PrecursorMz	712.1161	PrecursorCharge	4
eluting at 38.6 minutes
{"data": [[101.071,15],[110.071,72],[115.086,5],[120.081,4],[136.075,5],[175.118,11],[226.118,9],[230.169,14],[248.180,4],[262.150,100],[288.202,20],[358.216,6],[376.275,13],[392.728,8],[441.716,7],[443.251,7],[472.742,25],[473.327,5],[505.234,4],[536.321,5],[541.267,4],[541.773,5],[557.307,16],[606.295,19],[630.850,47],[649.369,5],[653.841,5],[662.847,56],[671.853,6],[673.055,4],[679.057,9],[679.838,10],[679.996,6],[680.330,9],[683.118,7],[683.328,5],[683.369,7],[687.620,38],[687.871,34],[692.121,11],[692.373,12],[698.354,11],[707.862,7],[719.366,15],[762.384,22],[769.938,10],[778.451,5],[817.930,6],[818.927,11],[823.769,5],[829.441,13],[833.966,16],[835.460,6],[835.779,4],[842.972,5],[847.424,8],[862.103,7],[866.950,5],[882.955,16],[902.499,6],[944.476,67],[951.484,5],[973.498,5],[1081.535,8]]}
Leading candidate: (+229.16)-EISRS(+79.97)TLDLAQLQHPQTLQDSR
ID confidence: 80%
Next best: (+229.16)-EIS(+79.97)RSTLDLAQLQHPQTLQDSR - 20%
These differ only in where the modification sits.
Protein: NADPH oxidase organizer 1a (noxo1a, A0A8M1NC05)
Residues: 302-323
Fragment matches for the first candidate: 262.150 (y2); 110.071 (imm H); 944.476 (y8); 687.620 (parent-H3PO4++++); 687.871 (parent-H3PO4++++ M+1); 472.742 (y8++); 762.384 (b11++); 606.295 (b8++); 833.966 (b13-H3PO4++); 557.307 (b8-H3PO4++); 882.955 (b13++); 719.366 (y6); 101.071 (imm Q); 230.169 (whole tag); 698.354 (b10++); 818.927 (b12++); 175.118 (y1); 769.938 (b12-H3PO4++); 226.118 (int PQ); 1081.535 (y9); 392.728 (b5-H3PO4++); 847.424 (y7); 443.251 (b6-H3PO4++); 862.103 (b20+++); 707.862 (parent-NH3++++); 441.716 (b5++); 358.216 (b4++); 817.930 (y14++); 902.499 (b14-H3PO4++); 649.369 (b10-H3PO4++); 541.773 (y9++ M+1); 973.498 (y17-H2O++); 951.484 (b14++); 541.267 (y9++); 505.234 (y4)

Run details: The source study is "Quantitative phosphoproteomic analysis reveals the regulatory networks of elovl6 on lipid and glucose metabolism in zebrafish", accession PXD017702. Derived from Danio rerio. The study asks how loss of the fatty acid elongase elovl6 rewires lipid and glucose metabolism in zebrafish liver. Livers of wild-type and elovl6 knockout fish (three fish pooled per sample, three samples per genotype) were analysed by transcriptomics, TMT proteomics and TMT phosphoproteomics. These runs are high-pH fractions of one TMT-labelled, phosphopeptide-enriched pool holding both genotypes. Sample details: material: liver; extract: IMAC phosphopeptide enrichment; tmt mix: wild type and elovl6 knockout livers. Proteins were cut into peptides with trypsin. Acquired on Q Exactive Plus with HCD.